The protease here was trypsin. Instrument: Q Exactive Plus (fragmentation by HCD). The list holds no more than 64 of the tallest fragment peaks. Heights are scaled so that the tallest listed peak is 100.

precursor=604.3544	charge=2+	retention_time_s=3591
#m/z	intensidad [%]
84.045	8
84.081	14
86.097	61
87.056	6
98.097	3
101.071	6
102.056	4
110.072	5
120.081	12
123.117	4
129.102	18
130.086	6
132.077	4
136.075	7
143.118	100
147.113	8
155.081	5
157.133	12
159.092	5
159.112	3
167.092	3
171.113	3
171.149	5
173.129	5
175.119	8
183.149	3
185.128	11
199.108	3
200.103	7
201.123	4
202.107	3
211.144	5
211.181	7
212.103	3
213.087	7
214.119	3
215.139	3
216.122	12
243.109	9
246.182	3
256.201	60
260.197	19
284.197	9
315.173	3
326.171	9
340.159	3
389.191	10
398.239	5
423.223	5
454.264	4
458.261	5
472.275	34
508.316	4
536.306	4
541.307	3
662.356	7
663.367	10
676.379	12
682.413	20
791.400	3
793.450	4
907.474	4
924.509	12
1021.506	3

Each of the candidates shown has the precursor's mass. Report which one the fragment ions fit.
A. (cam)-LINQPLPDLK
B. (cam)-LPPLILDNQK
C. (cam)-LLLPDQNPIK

The answer is (cam)-LINQPLPDLK, option A. Matches (b and y ions) = 8 for A, 2 for B and 5 for C.

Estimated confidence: 90%
Peak annotations:
84.045	imm Q-NH3
84.081	imm K-NH3
86.097	imm L/I
87.056	imm N
101.071	imm Q
129.102	y1-H2O+
130.086	y1-NH3+
143.118	a1+
147.113	y1+
171.113	b1+
183.149	int PL-CO
211.144	int PL
213.087	int PD
243.109	int NQ
256.201	a2+
260.197	y2+
284.197	b2+
326.171	int LPD
340.159	int NQP
398.239	b3+
423.223	int PLPD
454.264	y4-H2O+
472.275	y4+
536.306	int PLPDL
682.413	y6+
793.450	y7-NH3+
924.509	y8+